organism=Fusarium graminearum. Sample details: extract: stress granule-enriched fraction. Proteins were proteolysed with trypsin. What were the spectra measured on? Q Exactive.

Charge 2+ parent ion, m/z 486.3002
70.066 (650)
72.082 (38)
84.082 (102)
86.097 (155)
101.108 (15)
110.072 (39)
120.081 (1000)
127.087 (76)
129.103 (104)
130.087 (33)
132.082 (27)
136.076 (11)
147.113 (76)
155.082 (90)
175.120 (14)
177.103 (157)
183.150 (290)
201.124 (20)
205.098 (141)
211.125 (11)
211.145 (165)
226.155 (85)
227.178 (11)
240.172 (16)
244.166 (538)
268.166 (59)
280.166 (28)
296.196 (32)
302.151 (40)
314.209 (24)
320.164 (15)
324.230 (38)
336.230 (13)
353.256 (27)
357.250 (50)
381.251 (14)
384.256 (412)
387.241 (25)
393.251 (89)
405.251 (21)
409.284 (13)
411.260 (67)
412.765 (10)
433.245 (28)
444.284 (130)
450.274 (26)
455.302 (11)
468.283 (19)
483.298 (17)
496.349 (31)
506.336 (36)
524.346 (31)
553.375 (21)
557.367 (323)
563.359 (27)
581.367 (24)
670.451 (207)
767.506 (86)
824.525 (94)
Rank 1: FGPLLSLPK - near certain
Precursor error: +0.7 ppm
Bonds covered: 8 of 8
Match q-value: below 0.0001
Protein match: RRM domain-containing protein (FUG_LOCUS421430, A0A2H3HU05)
Protein's organism: Gibberella zeae
Measured neutral mass: 970.586 Da
Order taken from the database: none
Annotated peaks:
147.113	y1 +K
244.166	y2 +P
357.250	y3 +L
444.284	y4 +S
557.367	y5 +L
670.451	y6 +L
767.506	y7 +P
384.256	y7 2+
824.525	y8 +G
412.765	y8 2+
205.098	b2 +FG
302.151	b3 +P
129.103	y1-H2O
130.087	y1-NH3
226.155	y2-H2O
177.103	a2
127.087	int GP-CO
155.082	int GP
183.150	int PL-CO
201.124	int LS
211.145	int PL
227.178	int LL
268.166	int GPL
296.196	int LLS-H2O
314.209	int LLS
324.230	int PLL
381.251	int GPLL
411.260	int PLLS
524.346	int PLLSL
70.066	immonium P
84.082	immonium K-NH3
86.097	immonium L/I
101.108	immonium K
120.081	immonium F